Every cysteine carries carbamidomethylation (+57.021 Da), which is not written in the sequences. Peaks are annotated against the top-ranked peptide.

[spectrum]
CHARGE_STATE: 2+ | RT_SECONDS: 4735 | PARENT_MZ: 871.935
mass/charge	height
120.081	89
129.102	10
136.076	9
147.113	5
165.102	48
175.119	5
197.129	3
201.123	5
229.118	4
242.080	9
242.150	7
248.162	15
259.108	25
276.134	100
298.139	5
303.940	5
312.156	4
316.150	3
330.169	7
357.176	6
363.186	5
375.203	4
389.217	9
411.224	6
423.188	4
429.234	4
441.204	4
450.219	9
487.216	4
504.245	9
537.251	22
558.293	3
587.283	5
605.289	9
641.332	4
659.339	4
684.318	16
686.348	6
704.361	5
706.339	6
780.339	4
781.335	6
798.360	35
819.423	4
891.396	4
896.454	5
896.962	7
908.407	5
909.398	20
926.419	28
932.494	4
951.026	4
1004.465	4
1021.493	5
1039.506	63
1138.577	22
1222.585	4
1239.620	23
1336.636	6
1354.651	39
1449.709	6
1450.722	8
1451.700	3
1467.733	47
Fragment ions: 147.113 (y1) | 248.162 (y2) | 363.186 (y3) | 450.219 (y4) | 537.251 (y5) | 684.318 (y6) | 798.360 (y7) | 926.419 (y8) | 1039.506 (y9) | 1138.577 (y10) | 1239.620 (y11) | 1354.651 (y12) | 1467.733 (y13) | 276.134 (b2) | 389.217 (b3) | 504.245 (b4) | 605.289 (b5) | 704.361 (b6) | 129.102 (y1-H2O) | 781.335 (y7-NH3) | 908.407 (y8-H2O) | 909.398 (y8-NH3) | 1021.493 (y9-H2O) | 1222.585 (y11-NH3) | 1336.636 (y12-H2O) | 1449.709 (y13-H2O) | 259.108 (b2-NH3) | 487.216 (b4-NH3) | 587.283 (b5-H2O) | 686.348 (b6-H2O) | 201.123 (int(TV)) | 229.118 (int(LD)) | 242.150 (int(QL)) | 298.139 (int(DTV-H2O)) | 316.150 (int(DTV)) | 357.176 (int(QLD)) | 429.234 (int(LDTV)) | 120.081 (immonium F) | 1450.722 (y13-H2O+i)
Potential peptides:
1. FQLDTVLQNFSSDTK	high, 99%
Intensity explained: 81%
Backbone bonds with an ion: 13 of 14
Protein match: Nebulin (Neb, A0A571BF58)
Residues: 402-416
Protein's organism: Mus musculus
Observed mass: 1741.855 Da

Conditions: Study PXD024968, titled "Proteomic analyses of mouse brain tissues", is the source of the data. The biological material was derived from Mus musculus. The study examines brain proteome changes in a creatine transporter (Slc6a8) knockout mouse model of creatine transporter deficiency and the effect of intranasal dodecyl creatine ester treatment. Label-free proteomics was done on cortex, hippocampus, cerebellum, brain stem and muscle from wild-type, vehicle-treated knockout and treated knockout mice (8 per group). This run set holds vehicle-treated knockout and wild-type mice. Proteolytic enzyme: trypsin. Instrument and fragmentation method: Q Exactive HF, HCD.